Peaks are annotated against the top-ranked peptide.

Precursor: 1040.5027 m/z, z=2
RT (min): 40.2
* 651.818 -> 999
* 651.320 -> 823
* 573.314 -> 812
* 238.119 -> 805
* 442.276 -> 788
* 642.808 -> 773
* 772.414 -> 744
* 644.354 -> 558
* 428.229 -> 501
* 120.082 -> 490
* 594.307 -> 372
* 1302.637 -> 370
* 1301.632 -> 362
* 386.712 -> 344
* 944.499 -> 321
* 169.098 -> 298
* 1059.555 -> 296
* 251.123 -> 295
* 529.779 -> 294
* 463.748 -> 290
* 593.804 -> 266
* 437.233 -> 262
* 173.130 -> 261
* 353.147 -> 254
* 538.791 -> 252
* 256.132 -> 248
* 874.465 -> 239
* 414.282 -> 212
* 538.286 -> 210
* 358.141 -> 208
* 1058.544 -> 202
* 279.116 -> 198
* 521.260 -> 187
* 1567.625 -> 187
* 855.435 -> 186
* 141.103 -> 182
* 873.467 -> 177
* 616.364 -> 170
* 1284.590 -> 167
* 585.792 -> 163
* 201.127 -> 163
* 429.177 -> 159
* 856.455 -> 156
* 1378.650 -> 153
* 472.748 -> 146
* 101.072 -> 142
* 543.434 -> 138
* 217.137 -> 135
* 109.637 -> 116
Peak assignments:
101.072	imm Q
120.082	imm F
141.103	int(PA-CO)
169.098	int(PA)
173.130	int(SI-CO)
201.127	int(SI)
238.119	int(PAS-H2O)
251.123	int(MF-CO)
256.132	int(PAS)
279.116	int(MF)
358.141	int(NQD)
414.282	a1
429.177	int(ANQD)
442.276	b1
573.314	b2
593.804	b8++
594.307	b8++ isotope
616.364	a3
642.808	b9-NH3++
644.354	b3
651.320	b9++
651.818	b9++ isotope
772.414	b4
873.467	b5
944.499	b6
1058.544	b7
1301.632	b9
1302.637	b9 isotope
Best candidate: (tmtpro)-HMAQTANQDPASIMFN, probability 0.99
Molecular formula: C82[13C]7H139N23[15N]2O28S2
Monoisotopic mass: 2078.9838 Da
Intensity explained: 71%
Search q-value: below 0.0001
Precursor neutral mass: 2078.991 Da

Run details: The sample was taken from Mus musculus. Sample details: material: medial prefrontal cortex. Proteins were proteolysed with trypsin. Spectra were acquired on Orbitrap Fusion Lumos.